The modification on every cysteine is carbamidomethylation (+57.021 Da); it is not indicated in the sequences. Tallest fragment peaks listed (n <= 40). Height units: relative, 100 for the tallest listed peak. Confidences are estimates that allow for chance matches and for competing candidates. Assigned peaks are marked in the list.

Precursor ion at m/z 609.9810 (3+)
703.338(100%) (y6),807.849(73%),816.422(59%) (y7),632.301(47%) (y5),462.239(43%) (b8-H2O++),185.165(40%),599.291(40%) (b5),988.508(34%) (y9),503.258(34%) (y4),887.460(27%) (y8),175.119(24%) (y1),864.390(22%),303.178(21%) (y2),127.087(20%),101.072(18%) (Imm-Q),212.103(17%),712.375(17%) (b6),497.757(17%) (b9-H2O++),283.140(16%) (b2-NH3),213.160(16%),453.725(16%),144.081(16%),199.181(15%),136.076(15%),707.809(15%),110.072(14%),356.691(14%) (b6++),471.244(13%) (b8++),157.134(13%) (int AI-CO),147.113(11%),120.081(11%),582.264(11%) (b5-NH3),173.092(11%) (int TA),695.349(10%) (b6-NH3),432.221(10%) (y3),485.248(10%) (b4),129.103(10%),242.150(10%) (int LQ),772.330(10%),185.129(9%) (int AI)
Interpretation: [Carbamyl]-KQNANLQTAIAEAEQR
Confidence: secure, 99%
Modifications: carbamylation on the N-terminus
Molecular formula: C74H126N26O28
Mass error: -1.3 ppm
Matched intensity: 65%
Species: Homo sapiens
Residues the ladder does not order: K1-A4

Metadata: The sample was prepared from Homo sapiens. Recorded for this sample: material: saliva; clinical group: healthy; fraction: 8. Proteolysis: trypsin. Fragmented using HCD.